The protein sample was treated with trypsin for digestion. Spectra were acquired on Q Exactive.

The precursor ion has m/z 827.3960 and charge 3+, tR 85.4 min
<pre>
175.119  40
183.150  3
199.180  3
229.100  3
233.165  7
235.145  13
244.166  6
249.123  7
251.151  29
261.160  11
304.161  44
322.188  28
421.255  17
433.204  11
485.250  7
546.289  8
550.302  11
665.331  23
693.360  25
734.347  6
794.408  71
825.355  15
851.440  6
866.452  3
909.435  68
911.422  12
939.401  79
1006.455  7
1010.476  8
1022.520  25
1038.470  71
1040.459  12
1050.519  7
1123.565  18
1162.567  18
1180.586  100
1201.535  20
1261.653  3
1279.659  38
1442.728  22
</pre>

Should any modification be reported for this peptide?
Yes. The peptide carries the following: carbamidomethylation on C7.

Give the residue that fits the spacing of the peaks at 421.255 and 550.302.
The gap equals 129.047 and corresponds to glutamate (E), which has a residue mass of 129.043.

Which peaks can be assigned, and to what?
y(1) +R = 175.119, y(2) +E = 304.161, y(3) +E = 433.204, y(4) +I = 546.289, y(5) +F = 693.360, y(6) +T = 794.408, y(7) +D = 909.435, y(8) +L = 1022.520, y(9) +T = 1123.565, y(10) +G = 1180.586, y(11) +V = 1279.659, y(12) +Y = 1442.728, b(2) +IH = 251.151, b(3) +A = 322.188, b(4) +V = 421.255, b(5) +E = 550.302, b(6) +D = 665.331, b(7) +C(cam) = 825.355, b(8) +N = 939.401, b(9) +V = 1038.470, b(10) +Y = 1201.535, y(10)-H2O = 1162.567, y(11)-H2O = 1261.653, a(9) = 1010.476, internal-FI-CO = 233.165, internal-TF = 249.123, internal-FI = 261.160

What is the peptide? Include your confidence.
IHAVEDC(cam)NVYVGTLDTFIEER
Probability: 99%
Lower-ranked matches: none found

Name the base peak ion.
m/z 1180.586 is assigned as y(10), that is, the last 10 residues (GTLDTFIEER), charge 1+.

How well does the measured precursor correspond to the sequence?
Computed m/z 827.3969, giving -1.1 ppm error.

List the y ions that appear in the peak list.
y1, y2, y3, y4, y5, y6, y7, y8, y9, y10, y11 and y12.

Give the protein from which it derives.
(thale cress) hypothetical protein (AT9943_LOCUS8805, A0A7G2EEL2), residues 124 to 144; number of other genes with the same peptide: 2.